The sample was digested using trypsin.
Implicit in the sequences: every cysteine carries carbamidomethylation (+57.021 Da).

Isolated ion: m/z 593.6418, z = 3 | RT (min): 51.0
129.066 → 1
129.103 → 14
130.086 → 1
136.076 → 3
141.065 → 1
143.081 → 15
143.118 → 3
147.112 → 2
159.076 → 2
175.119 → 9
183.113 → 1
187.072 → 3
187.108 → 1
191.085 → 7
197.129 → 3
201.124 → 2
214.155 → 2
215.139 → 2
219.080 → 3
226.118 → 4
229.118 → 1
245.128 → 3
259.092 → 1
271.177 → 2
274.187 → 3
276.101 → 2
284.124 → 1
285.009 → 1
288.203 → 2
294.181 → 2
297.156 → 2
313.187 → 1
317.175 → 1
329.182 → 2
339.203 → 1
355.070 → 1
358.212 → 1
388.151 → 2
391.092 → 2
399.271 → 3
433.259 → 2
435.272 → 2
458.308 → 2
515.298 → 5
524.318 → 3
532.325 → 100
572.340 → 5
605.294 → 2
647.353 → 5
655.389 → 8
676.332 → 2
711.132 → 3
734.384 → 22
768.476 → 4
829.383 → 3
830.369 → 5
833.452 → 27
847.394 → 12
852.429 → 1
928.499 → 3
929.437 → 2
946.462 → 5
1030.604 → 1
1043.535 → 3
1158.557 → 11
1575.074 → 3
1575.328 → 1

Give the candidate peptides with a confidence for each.
#1 AKEEFANGVVSDPFIR (98%)

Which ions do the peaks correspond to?
175.119 -> y1, 288.203 -> y2, 435.272 -> y3, 532.325 -> y4, 647.353 -> y5, 734.384 -> y6, 833.452 -> y7, 329.182 -> b3, 605.294 -> b5, 676.332 -> b6, 847.394 -> b8, 946.462 -> b9, 271.177 -> y2-NH3, 515.298 -> y4-NH3, 183.113 -> b2-NH3, 829.383 -> b8-H2O, 830.369 -> b8-NH3, 929.437 -> b9-NH3, 187.108 -> int(VS), 245.128 -> int(PF), 259.092 -> int(EE), 358.212 -> int(PFI)

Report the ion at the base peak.
The peak at m/z 532.325 is the ion y4, which here means the last 4 residues (PFIR), charge 1+.

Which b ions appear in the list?
b3, b5, b6, b8 and b9.